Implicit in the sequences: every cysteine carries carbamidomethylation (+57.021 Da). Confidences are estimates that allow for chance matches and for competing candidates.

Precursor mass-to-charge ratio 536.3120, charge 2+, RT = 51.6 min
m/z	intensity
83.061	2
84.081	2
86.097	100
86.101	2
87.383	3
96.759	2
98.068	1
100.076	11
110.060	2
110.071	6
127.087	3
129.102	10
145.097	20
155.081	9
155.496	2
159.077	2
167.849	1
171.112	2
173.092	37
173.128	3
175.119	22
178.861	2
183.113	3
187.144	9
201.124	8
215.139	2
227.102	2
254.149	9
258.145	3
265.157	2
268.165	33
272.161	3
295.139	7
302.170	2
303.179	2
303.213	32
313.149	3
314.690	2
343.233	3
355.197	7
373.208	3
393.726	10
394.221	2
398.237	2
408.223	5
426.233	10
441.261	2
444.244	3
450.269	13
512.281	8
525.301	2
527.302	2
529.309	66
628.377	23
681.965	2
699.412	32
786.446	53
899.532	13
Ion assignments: 86.097: immonium L/I, 529.309: y(4)+, 786.446: y(7)+, 173.092: b(2)+, 268.165: b(3)-H2O+, 699.412: y(6)+, 303.213: y(2)+, 628.377: y(5)+, 175.119: y(1)+, 145.097: a(2)+, 450.269: y(8)++, 899.532: y(8)+, 426.233: b(5)-H2O+, 393.726: y(7)++, 254.149: int. LSA-H2O, 155.081: b(2)-H2O+, 187.144: int. TL-CO, 201.124: int. LS, 512.281: y(4)-NH3+, 355.197: b(4)-H2O+, 272.161: int. LSA, 373.208: b(4)+, 444.244: b(5)+, 173.128: int. LS-CO, 183.113: int. LS-H2O, 258.145: int. EK, 441.261: y(8)-H2O++, 527.302: p-H2O++, 302.170: int. TLS, 314.690: y(5)++, 84.081: immonium K-NH3, 215.139: int. TL, 159.077: int. SA, 525.301: b(6)-H2O+, 227.102: int. PE, 171.112: int. AV
ID: ATLSAVPEKR
Certainty: 0.99
PTMs: none
Formula: C46H82N14O15
Theoretical neutral mass: 1070.6084 Da
Share of listed intensity explained: 88%
Bonds covered: 7 of 9
Protein match: ATP synthase subunit d, mitochondrial (TRIADDRAFT_36784, B3SCZ7)
Neutral mass: 1070.609 Da

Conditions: The sample was sourced from Trichoplax sp. H2. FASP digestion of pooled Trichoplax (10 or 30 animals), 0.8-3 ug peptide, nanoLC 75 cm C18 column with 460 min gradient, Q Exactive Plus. Sample details: material: whole animals. Digestion protease: trypsin. Fragment ions were generated by HCD.